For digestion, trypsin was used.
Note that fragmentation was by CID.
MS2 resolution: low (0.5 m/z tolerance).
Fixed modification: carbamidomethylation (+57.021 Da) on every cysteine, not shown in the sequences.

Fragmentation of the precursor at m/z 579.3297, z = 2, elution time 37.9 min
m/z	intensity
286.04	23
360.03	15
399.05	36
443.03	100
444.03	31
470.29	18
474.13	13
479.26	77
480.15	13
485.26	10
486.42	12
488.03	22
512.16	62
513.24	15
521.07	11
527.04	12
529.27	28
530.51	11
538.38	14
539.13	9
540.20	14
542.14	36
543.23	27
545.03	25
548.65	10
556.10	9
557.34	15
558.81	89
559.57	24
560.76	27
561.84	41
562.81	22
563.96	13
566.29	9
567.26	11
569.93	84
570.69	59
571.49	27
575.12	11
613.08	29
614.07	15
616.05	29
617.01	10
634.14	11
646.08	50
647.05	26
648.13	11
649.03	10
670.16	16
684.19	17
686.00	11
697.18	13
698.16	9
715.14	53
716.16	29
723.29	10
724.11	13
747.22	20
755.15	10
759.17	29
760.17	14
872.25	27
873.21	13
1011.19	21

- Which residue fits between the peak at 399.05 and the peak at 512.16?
  Here the gap is 113.11, a match for leucine or isoleucine (L/I) with its residue mass of 113.08.

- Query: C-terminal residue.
  K, that is, lysine.

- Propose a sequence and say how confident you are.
  DAVLLASQNVK (confident, 99%)

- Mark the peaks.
  360.03 = y3 | 488.03 = y4 | 575.12 = y5 | 646.08 = y6 | 759.17 = y7 | 872.25 = y8 | 286.04 = b3 | 399.05 = b4 | 512.16 = b5 | 670.16 = b7 | 1011.19 = b10 | 569.93 = prec-H2O^2 | 513.24 = b5 13C | 647.05 = y6 13C | 760.17 = y7 13C | 873.21 = y8 13C

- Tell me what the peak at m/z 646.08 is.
  m/z 646.08 = y6; the last 6 residues (ASQNVK), charge 1+.

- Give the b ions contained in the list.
  b3, b4, b5, b7 and b10.

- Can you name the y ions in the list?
  y3, y4, y5, y6, y7 and y8.